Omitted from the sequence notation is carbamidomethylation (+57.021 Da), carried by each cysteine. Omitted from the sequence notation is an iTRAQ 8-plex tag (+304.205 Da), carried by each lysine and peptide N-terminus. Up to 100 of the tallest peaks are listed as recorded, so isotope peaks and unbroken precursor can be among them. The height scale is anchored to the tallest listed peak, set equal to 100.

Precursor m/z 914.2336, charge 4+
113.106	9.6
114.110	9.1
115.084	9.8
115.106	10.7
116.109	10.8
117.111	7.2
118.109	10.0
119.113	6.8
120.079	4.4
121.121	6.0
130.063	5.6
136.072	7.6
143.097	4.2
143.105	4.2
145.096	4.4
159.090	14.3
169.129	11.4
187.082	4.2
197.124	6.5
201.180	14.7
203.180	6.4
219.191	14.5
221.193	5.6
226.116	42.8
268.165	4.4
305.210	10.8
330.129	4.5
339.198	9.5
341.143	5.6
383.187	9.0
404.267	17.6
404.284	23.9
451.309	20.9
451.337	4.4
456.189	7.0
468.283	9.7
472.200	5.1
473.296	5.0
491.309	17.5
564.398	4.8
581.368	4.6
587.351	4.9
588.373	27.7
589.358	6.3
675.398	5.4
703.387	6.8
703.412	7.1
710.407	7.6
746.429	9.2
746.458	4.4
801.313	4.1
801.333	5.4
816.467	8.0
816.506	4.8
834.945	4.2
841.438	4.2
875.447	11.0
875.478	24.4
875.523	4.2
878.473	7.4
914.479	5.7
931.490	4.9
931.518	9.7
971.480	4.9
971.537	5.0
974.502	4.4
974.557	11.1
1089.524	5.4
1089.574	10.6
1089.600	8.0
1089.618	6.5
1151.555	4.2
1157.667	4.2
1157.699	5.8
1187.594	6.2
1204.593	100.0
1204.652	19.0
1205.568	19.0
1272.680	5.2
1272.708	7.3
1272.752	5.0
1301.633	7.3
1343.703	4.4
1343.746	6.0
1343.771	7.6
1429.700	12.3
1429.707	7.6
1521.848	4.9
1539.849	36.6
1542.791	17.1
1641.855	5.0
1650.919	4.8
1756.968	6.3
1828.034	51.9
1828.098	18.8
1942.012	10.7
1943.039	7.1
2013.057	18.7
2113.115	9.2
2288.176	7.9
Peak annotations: reporter 113.106; reporter 114.110; reporter 115.106; reporter 116.109; reporter 117.111; reporter 118.109; reporter 119.113; reporter 121.121; W immonium 159.090; internal PVA 268.165; tag ion 305.210; internal VDD 330.129; internal DPQ 341.143; b1 404.284; y1 451.309; b2-H2O 473.296; b2 491.309; b3 588.373; b4 675.398; y3 703.412; b5 746.429; y12²⁺ 834.945; b6 875.478; y13²⁺ 878.473; y5 931.518; b7 974.557; b8 1089.574; y7 1157.699; b9 1204.593; y8 1272.708; b10 1301.633; y9 1343.746; b11 1429.707; y11-H2O 1521.848; y11 1539.849; b12 1542.791; b13 1641.855; y12-H2O 1650.919; y14 1942.012; y15 2013.057
Rank 1: VSPSAEVDDPQLVAWSEPVADLLDLDHK
Reliability: firm
Modified residues: only the fixed ones
Monoisotopic mass: 3652.9086 Da
Cleavages seen: 23 of 27
Stretches of unproven order: P18-V19, D24-L25, D26-H27

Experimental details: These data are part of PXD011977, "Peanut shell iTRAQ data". In terms of species, the sample is from Arachis hypogaea. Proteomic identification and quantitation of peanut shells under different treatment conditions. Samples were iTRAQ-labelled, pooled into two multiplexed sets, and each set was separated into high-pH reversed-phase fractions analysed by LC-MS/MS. Sample conditions: run type: fraction series; material: shell; extract: high-pH reversed-phase peptide fraction; itraq channels: mixed treatment conditions. Proteins were subjected to digestion with trypsin. Instrument used: TripleTOF 5600.